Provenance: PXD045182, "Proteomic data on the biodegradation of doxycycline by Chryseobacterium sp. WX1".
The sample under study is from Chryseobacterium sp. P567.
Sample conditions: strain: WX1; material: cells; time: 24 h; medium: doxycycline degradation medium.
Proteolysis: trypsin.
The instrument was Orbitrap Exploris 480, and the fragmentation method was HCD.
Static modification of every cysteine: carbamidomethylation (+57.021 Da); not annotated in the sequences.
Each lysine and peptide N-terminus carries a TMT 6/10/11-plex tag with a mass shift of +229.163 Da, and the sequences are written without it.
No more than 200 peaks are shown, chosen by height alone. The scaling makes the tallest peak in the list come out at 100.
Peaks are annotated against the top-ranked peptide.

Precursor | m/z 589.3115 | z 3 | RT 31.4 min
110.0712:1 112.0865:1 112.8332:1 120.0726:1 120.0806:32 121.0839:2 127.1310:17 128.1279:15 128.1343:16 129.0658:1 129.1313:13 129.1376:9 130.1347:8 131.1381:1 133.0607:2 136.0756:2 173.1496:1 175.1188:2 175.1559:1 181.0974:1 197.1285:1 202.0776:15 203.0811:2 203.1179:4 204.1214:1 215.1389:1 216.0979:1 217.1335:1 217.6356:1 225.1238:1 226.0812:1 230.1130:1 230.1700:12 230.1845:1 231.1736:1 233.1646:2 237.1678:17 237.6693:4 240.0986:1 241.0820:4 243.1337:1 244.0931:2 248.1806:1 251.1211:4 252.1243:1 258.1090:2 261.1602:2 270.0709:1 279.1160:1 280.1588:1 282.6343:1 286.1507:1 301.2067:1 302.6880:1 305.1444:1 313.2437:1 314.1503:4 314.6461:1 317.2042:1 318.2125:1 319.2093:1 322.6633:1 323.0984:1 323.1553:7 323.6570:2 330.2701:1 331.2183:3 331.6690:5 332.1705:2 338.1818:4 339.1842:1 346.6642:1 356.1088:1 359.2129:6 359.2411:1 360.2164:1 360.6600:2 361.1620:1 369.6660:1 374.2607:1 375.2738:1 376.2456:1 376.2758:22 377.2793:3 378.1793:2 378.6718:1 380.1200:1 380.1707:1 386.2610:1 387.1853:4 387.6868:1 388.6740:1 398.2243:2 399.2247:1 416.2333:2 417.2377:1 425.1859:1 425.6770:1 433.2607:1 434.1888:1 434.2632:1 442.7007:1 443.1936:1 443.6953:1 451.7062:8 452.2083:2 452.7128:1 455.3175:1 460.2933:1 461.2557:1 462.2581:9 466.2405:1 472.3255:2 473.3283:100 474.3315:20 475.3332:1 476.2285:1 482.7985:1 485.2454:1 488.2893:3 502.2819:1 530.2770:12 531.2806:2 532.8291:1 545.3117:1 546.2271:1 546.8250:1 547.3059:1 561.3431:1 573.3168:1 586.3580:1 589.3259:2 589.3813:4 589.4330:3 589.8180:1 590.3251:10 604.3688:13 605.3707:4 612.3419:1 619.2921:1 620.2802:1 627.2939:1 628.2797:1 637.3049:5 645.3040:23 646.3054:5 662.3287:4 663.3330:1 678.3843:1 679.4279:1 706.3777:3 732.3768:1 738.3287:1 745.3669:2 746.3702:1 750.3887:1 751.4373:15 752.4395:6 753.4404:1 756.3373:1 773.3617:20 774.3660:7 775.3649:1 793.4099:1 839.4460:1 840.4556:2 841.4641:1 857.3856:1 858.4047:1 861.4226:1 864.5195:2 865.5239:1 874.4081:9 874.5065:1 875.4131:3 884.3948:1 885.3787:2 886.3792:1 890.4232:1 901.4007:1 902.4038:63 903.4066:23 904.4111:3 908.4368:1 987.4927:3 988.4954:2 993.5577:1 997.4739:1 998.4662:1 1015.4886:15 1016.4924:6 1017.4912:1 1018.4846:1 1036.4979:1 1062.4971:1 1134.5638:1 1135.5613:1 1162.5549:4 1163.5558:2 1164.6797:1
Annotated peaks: y1 376.2758 | y2 473.3283 | y2²⁺ 237.1678 | y3 604.3688 | y3²⁺ 302.6880 | y4 751.4373 | y5 864.5195 | y6 993.5577 | b1 359.2129 | b2 416.2333 | b3 530.2770 | b4 645.3040 | b5 773.3617 | b6 902.4038 | b7 1015.4886 | b8 1162.5549 | y2-H2O 455.3175 | y3-H2O 586.3580 | b2-H2O 398.2243 | b4-H2O 627.2939 | b4-NH3 628.2797 | b5-NH3 756.3373 | b6-H2O 884.3948 | b6-NH3 885.3787 | b7-H2O 997.4739 | a1 331.2183 | a3 502.2819 | a5 745.3669 | a6 874.4081 | a7 987.4927 | a8 1134.5638 | int EI-CO 215.1389 | int DQ-CO 216.0979 | int EI-H2O 225.1238 | int QE-CO 230.1130 | int IF-CO 233.1646 | int QE-H2O 240.0986 | int EI 243.1337 | int DQ 244.0931 | int FM-CO 251.1211 | int QE 258.1090 | int IF 261.1602 | int FM 279.1160 | F immonium 120.0806 | tag ion 230.1700 | reporter ion 127.1310 | reporter ion 128.1279 | reporter ion 128.1343 | reporter ion 129.1313 | reporter ion 129.1376 | reporter ion 130.1347 | reporter ion 131.1381 | F immonium iso1 121.0839 | tag ion iso1 231.1736 | y2²⁺ iso1 237.6693 | int FM-CO iso1 252.1243 | b1 iso1 360.2164 | y1 iso1 377.2793 | b2-H2O iso1 399.2247 | b2 iso1 417.2377 | y2 iso1 474.3315 | y2 iso2 475.3332 | b3 iso1 531.2806 | y3 iso1 605.3707 | b4 iso1 646.3054 | a5 iso1 746.3702 | y4 iso1 752.4395 | y4 iso2 753.4404 | b5 iso1 774.3660 | b5 iso2 775.3649 | y5 iso1 865.5239 | a6 iso1 875.4131 | b6-NH3 iso1 886.3792 | b6 iso1 903.4066 | b6 iso2 904.4111 | a7 iso1 988.4954 | b7 iso1 1016.4924 | b7 iso2 1017.4912 | a8 iso1 1135.5613 | b8 iso1 1163.5558
Shortlist: {"EGNDQEIFMPK": "99%"}
PTMs: only the fixed ones
Formula: C72[13C]8H126N16[15N]2O24S
Calculated mass: 1764.9122 Da
Error: +0.3 ppm
Matched intensity: 76%
Backbone bonds with an ion: 10 of 10
From protein: Alpha-amylase (EU348_01395, A0A411DHQ8)
Residues: 379-389
Order not shown by the fragments: none